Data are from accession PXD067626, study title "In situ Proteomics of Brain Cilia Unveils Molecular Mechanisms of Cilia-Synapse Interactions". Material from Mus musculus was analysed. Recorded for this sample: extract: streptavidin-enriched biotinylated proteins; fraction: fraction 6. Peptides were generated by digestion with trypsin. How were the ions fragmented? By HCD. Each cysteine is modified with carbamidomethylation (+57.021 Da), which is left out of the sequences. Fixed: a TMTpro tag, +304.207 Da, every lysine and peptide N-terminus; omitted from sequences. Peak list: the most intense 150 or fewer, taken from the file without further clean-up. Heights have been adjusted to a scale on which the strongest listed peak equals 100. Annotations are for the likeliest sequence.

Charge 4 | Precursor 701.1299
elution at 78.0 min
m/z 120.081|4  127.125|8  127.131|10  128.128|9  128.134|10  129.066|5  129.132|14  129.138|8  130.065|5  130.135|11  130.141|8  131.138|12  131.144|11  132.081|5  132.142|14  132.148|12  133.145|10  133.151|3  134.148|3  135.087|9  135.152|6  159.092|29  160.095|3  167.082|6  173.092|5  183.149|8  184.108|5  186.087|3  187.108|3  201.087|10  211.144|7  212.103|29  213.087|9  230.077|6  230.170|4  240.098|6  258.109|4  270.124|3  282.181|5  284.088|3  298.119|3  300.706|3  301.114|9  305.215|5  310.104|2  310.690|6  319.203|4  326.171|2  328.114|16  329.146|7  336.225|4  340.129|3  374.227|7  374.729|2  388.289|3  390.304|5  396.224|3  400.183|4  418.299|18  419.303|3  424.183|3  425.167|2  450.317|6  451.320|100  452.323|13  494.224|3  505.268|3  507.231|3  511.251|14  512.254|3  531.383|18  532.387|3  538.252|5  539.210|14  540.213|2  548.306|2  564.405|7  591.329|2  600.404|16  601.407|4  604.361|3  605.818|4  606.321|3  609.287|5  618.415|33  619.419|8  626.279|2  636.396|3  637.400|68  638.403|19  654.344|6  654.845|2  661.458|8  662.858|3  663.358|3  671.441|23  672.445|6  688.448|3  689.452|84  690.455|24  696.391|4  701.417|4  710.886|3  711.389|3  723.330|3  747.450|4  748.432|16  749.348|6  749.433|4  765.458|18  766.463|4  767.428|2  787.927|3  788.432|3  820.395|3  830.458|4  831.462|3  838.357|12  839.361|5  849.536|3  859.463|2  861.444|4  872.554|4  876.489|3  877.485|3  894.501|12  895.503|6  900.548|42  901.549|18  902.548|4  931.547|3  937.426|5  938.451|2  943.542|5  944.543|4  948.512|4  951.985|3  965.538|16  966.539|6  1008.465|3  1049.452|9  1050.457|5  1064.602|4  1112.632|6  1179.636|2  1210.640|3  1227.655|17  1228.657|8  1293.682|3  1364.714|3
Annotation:
127.125	reporter
127.131	reporter
128.128	reporter
128.134	reporter
129.132	reporter
129.138	reporter
130.135	reporter
130.141	reporter
131.138	reporter
131.144	reporter
132.142	reporter
132.148	reporter
133.145	reporter
133.151	reporter
134.148	reporter
135.152	reporter
159.092	imm. W
160.095	imm. W M+1
173.092	int. AE-CO
183.149	int. PL-CO
184.108	int. PN-CO
186.087	int. AN
201.087	int. AE
211.144	int. PL
212.103	int. PN
213.087	int. PD
230.077	int. ND
240.098	int. EQ-H2O
258.109	int. EQ
282.181	int. PLA
301.114	int. AND
305.215	whole tag
310.690	y2-NH3(2+)
319.203	y2(2+)
326.171	int. DPL
328.114	int. PDD
329.146	int. NDV
390.304	a1
396.224	int. PLAN
400.183	int. ANDV
418.299	b1
419.303	b1 M+1
424.183	int. PNPD
425.167	int. PDDP
451.320	y1
452.323	y1 M+1
511.251	int. PLAND
512.254	int. PLAND M+1
531.383	b2
532.387	b2 M+1
538.252	int. PDDPL
539.210	int. PNPDD
540.213	int. PNPDD M+1
600.404	b3-H2O
601.407	b3-H2O M+1
609.287	int. PDDPLA
618.415	b3
619.419	b3 M+1
637.400	y2
638.403	y2 M+1
661.458	a4
671.441	b4-H2O
672.445	b4-H2O M+1
689.452	b4
690.455	b4 M+1
747.450	y3-H2O
748.432	y3-NH3
749.433	y3-NH3 M+1
765.458	y3
766.463	y3 M+1
787.927	y11(2+)
788.432	y11(2+) M+1
872.554	a6
876.489	y4-H2O
894.501	y4
895.503	y4 M+1
900.548	b6
901.549	b6 M+1
902.548	b6 M+2
948.512	y5-NH3
965.538	y5
966.539	y5 M+1
1064.602	y6
1112.632	b8
1179.636	y7
1227.655	b9
1228.657	b9 M+1
1293.682	y8
1364.714	y9
Candidate: LLSAPNPDDPLANDVAEQWK
Certainty: firm, 99%
Next best: n/a
PTMs: only the fixed ones
Error: +0.4 ppm
Backbone bonds with an ion: 16 of 19
Protein match: Ubiquitin-conjugating enzyme E2 N (Ube2n, P61089)
Position in protein: 111-130
Species: Mus musculus
Observed mass: 2800.490 Da
Peptide ends: one end was not made by the enzyme